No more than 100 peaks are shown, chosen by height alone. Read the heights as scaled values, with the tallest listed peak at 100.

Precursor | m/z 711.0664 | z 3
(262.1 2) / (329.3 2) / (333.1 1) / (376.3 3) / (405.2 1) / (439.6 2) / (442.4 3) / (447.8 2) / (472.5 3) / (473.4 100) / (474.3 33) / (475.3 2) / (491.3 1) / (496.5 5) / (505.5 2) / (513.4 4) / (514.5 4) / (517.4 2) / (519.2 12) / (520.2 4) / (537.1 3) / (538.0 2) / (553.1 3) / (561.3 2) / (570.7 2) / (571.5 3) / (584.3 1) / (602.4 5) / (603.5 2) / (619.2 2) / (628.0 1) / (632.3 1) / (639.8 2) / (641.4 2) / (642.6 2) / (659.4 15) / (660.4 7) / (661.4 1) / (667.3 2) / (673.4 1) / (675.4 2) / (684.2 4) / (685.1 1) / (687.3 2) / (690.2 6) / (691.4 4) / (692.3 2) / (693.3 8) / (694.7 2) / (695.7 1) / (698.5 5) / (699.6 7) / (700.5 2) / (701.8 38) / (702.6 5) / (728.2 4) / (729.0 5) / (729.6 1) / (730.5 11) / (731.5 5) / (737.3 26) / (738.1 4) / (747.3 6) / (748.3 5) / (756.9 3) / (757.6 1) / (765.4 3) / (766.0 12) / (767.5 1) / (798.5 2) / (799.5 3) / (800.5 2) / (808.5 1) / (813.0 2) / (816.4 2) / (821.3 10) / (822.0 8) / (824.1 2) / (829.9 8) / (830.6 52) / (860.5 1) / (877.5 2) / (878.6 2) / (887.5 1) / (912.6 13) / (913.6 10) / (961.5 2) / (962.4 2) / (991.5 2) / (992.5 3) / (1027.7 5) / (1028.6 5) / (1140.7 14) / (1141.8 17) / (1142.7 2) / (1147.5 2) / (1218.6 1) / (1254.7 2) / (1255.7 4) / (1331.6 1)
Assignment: (tmt)-VLAGQTLDINM(ox)AGEPK(tmt) - 99%
Formula: C87[13C]8H161N21[15N]2O29S
Calculated mass: 2130.1760 Da
Precursor error: +0.6 ppm
Explained intensity: 53%
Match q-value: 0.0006
Protein's organism: Homo sapiens
Residues the ladder does not order: G4-Q5
Peaks accounted for: b1 = 329.3, y1 = 376.3, b2 = 442.4, y2 = 473.4, y2+i = 474.3, b3 = 513.4, b8(2+) = 514.5, y3 = 602.4, y3+i = 603.5, y4 = 659.4, y4+i = 660.4, b5 = 698.5, b11(2+) = 701.8, y5 = 730.5, y5+i = 731.5, b12(2+) = 737.3, b6 = 799.5, b14-H2O(2+) or b14-NH3(2+) = 821.3, b14(2+) = 829.9, y6 = 877.5, b7 = 912.6, y7 = 991.5, b8 = 1027.7, b9 = 1140.7, b10 = 1254.7

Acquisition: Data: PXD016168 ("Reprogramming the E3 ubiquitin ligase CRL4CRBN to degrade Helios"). The analysed material came from Homo sapiens. Sample conditions: run type: fraction series; strain: Jurkat; material: cells; health: T-cell acute lymphoblastic leukemia cell line; time: 4 hours; tmt channels: vehicle (DMSO) x3, ALV1 1 µM, ALV2 1 µM; fraction: 7. The digestion used trypsin. Setup: Orbitrap Fusion Lumos, CID. Fragment masses are of low resolution, good to about 0.5 m/z.